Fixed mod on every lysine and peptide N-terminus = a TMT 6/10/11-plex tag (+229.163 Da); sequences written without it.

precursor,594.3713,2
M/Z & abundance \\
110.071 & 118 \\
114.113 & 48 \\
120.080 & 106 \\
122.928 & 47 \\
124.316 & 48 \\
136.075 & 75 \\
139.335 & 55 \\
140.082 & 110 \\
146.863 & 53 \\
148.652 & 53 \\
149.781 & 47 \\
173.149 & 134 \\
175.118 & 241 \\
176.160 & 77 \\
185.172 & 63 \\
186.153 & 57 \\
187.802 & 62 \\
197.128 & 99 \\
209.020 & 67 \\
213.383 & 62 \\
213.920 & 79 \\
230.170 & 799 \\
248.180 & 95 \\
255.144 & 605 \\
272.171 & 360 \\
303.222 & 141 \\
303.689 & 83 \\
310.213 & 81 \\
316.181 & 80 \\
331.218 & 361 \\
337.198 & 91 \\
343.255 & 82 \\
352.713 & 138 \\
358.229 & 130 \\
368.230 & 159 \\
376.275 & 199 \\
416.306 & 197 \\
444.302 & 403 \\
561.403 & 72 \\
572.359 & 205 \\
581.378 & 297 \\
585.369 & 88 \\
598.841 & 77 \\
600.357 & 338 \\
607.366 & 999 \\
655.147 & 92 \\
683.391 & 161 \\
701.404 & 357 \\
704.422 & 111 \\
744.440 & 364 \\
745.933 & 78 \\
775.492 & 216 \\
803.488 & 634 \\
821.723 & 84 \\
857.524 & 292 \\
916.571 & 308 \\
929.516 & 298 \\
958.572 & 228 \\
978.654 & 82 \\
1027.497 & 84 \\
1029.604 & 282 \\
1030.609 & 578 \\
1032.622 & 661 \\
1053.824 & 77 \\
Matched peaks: 175.118: y1 +R | 272.171: y2 +P | 581.378: y5 +PVL | 744.440: y6 +Y | 857.524: y7 +I | 331.218: b1 +T | 444.302: b2 +I | 607.366: b3 +Y | 704.422: b4 +P | 803.488: b5 +V | 916.571: b6 +L | 255.144: y2-17 | 368.230: y3-17 | 303.222: a1 | 416.306: a2 | 775.492: a5 | 585.369: precursor-18^2 | 197.128: internal-PV | 310.213: internal-PVL | 136.075: Imm-Y | 230.170: whole tag
Candidate sequences:
* TIYPVLPR (99%)
Modifications: only the fixed ones | Chemical formula: C54[13C]4H95N12[15N]O13 | Calculated monoisotopic mass: 1186.7277 Da | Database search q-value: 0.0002 | From protein: Sodium-dependent multivitamin transporter (SLC5A6, A0A8C0S0C8) | Measured neutral mass: 1186.728 Da | Stretches of unproven order: none

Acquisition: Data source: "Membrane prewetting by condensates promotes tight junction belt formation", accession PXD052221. Source species: Canis lupus familiaris. Proteins were proteolysed with trypsin. Recorded on Orbitrap Fusion Lumos.